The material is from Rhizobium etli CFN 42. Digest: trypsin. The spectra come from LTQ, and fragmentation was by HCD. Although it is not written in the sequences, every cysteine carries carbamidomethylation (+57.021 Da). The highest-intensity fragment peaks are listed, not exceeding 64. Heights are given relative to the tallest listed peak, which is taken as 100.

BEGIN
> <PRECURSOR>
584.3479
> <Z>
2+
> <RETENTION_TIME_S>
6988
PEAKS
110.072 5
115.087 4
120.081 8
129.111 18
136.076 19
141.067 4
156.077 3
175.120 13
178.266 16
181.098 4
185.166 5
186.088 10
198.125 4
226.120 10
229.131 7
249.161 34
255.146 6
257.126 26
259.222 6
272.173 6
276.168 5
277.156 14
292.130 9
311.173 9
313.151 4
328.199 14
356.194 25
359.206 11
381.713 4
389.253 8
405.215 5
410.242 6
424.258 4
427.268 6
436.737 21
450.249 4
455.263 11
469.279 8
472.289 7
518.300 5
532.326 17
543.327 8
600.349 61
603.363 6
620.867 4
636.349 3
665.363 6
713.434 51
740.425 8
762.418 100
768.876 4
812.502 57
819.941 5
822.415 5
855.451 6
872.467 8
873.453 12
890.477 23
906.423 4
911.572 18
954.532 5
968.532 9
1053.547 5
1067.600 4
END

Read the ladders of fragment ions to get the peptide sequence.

The precursor has m/z 584.3479 and charge 2+, which gives a neutral mass of 1166.681 Da.

y-ion series, C-terminus onward, starting at 19.018 (water plus a proton):
y1 175.120: +156.102 = R
y2 272.173: +97.053 = P
y3 359.206: +87.033 = S
y4 472.289: +113.083 = L/I
y5 543.327: +71.038 = A
y6 600.349: +57.022 = G
y7 713.434: +113.085 = L/I
y8 812.502: +99.068 = V
y9 911.572: +99.070 = V
Remaining mass between the last y ion and MH+: 256.12 = possibly Q + Q

b series, reading in from the N-terminus, initial value a proton (1.007):
b? 186.088: +185.081 = a gap (could be A + N, or G + Q, in either order)
b? 257.126: +71.038 = A
b? 356.194: +99.068 = V
b? 455.263: +99.069 = V

Result: [185.081]AVVLGALSPR, incomplete where a mass is shown. L = Leu or Ile.

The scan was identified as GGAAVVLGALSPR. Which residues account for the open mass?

Gap 185.081 -> GGA (185.080)
Peptide mass: 1166.677 Da (calculated).

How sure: 99%
Explained peaks:
* 175.120 = y1+
* 272.173 = y2+
* 359.206 = y3+
* 472.289 = y4+
* 543.327 = y5+
* 600.349 = y6+
* 713.434 = y7+
* 812.502 = y8+
* 911.572 = y9+
* 186.088 = b3+
* 257.126 = b4+
* 356.194 = b5+
* 455.263 = b6+
* 255.146 = y2-NH3+
* 229.131 = a4+
* 328.199 = a5+
* 427.268 = a6+
Probably co-isolated: LYQPFELTR, charge 2, m/z 583.82; its peaks: y2+ 276.168, b2+ 277.156, y3+ 389.253, b3+ 405.215, y5+ 665.363, y6+ 762.418, y7+ 890.477, y8+ 1053.547